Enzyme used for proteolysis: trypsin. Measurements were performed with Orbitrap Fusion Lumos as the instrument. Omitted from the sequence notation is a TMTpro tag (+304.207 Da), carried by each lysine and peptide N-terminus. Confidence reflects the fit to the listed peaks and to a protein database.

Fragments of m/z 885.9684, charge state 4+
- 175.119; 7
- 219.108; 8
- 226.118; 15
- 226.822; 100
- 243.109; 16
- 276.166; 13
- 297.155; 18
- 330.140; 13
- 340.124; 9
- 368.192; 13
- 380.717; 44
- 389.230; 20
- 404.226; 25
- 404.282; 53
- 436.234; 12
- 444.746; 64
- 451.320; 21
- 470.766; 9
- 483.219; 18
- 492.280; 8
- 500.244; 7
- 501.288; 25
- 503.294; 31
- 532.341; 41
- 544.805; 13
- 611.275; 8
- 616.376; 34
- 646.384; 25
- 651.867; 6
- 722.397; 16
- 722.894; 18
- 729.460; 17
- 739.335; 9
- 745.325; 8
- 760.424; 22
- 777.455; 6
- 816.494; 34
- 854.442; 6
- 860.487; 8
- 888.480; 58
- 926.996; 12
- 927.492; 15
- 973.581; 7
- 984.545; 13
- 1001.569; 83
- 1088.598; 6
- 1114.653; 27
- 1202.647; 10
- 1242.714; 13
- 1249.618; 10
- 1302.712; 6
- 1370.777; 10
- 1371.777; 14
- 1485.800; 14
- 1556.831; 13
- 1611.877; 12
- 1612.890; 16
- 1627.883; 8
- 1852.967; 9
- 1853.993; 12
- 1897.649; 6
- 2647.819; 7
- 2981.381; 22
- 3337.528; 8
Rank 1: VQNNQISGGQLGGMPQAADQQLNASIIVQTR (99%)
Modified residues: only the fixed ones; Chemical formula: C142[13C]7H251N45[15N]2O50S; Share of listed intensity explained: 61%; Cleavages seen: 23 of 30; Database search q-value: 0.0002; Neutral mass: 3539.844 Da; Order taken from the database: Q10-M14, P15-Q16, N23-A24
Annotated peaks: 175.119 is y1, 226.118 is internal-PQ, 243.109 is internal-QN, 276.166 is y2, 297.155 is internal-PQA, 330.140 is internal-SGGQ, 368.192 is internal-PQAA, 404.226 is y3, 404.282 is b1, 483.219 is internal-PQAAD, 492.280 is y9-H2O 2+, 501.288 is y9 2+, 503.294 is y4, 532.341 is b2, 611.275 is internal-PQAADQ, 616.376 is y5, 646.384 is b3, 729.460 is y6, 760.424 is b4, 816.494 is y7, 860.487 is a5, 888.480 is b5, 926.996 is y17 2+, 927.492 is y17 2+ isotope, 984.545 is b6-NH3, 1001.569 is b6, 1088.598 is b7, 1114.653 is y10, 1202.647 is b9, 1242.714 is y11, 1370.777 is y12, 1371.777 is y12 isotope, 1485.800 is y13, 1556.831 is y14, 1627.883 is y15, 1852.967 is y17